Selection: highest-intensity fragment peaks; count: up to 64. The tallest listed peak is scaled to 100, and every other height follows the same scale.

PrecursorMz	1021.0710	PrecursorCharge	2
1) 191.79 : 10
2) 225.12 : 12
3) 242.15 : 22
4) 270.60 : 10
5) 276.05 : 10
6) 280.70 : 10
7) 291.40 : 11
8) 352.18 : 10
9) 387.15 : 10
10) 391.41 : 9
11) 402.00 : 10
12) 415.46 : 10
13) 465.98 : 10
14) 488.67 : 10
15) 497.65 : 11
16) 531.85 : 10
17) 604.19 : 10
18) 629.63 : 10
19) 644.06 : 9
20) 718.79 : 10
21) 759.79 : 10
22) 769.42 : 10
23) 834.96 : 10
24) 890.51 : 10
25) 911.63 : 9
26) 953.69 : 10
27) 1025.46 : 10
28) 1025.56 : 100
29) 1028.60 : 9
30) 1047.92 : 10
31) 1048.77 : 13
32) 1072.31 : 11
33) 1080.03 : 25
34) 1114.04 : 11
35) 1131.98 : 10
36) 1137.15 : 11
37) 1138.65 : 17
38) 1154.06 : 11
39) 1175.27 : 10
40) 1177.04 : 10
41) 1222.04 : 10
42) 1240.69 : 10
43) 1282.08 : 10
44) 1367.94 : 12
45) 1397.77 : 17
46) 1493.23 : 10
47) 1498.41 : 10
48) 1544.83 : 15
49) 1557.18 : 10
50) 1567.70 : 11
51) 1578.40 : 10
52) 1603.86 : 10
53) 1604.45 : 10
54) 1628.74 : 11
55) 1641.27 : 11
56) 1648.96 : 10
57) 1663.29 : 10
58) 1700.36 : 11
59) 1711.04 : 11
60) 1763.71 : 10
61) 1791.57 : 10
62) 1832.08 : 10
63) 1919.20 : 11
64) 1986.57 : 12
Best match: LQVGVFSATLPPEALEITR
Est. probability: 90%
Modified residues: none | Molecular formula: C93H153N23O28 | Theoretical neutral mass: 2040.1255 Da | Precursor mass error: +0.9 ppm | Explained intensity: 23% | Backbone bonds with an ion: 5 of 18 | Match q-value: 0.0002 | Source protein: RNA helicase (CHLRE_06g298650v5, A0A2K3DQS2) | Location: 265-283 | Species: Chlamydomonas reinhardtii | Observed mass: 2040.127 Da
What each peak is:
y9	1025.56
y10	1138.65
y13	1397.77
y14	1544.83
b2	242.15
b2-NH3	225.12

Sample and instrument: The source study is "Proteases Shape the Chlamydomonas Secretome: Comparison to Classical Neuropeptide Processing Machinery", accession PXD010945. The material is from Chlamydomonas reinhardtii. Proteolysis was carried out with trypsin. Source instrument: Orbitrap Fusion.